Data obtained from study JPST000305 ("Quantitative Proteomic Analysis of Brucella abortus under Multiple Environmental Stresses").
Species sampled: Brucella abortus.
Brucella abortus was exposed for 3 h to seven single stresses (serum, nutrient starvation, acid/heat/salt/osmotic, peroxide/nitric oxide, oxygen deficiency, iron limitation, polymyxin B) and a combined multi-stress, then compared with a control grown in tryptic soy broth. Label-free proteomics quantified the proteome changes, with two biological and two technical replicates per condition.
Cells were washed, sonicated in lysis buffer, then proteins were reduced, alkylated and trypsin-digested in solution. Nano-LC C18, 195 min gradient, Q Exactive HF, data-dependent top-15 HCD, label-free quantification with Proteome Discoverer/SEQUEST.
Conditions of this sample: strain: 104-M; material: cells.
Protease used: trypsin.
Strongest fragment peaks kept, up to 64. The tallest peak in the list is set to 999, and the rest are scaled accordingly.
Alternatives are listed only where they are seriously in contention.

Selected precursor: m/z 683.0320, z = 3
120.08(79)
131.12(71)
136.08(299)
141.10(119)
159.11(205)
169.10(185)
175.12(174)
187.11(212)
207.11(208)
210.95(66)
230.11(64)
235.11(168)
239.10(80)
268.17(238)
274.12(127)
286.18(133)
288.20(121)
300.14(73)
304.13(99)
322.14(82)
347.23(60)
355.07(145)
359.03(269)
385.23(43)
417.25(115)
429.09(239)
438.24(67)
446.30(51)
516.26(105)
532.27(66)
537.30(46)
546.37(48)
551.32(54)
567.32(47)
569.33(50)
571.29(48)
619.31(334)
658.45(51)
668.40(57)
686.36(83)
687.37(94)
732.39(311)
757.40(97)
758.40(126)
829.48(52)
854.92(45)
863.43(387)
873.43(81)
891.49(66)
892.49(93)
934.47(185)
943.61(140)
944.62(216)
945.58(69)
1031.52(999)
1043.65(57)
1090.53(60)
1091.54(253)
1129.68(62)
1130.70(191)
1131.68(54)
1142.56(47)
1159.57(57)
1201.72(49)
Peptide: VSVVSTLTTQPAMISDELR [near certain]
PTMs: none | Chemical formula: C87H151N23O31S | Calculated monoisotopic mass: 2046.0667 Da | Share of listed intensity explained: 48% | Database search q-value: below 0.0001 | Protein: NYN domain-containing protein (BruAb1_0666, Q57E93) | Protein positions: 137-155 | Organism: Brucella abortus | Precursor neutral mass: 2046.074 Da
Fragment ions:
175.12 → y1
288.20 → y2
417.25 → y3
532.27 → y4
619.31 → y5
732.39 → y6
863.43 → y7
934.47 → y8
1031.52 → y9
516.26 → y9(2+)
1159.57 → y10
187.11 → b2
286.18 → b3
1142.56 → y10-NH3
571.29 → y10-H2O(2+)
169.10 → b2-H2O
268.17 → b3-H2O
668.40 → b7-H2O
159.11 → a2
230.11 → internal TQ
300.14 → internal PAM
Another precursor seems to contribute: YASVGDIIVVSIK, 2+, precursor 682.40. Ions: b2 235.11, b3 322.14, y3 347.23, y4 446.30, y6 658.45, y11 1129.68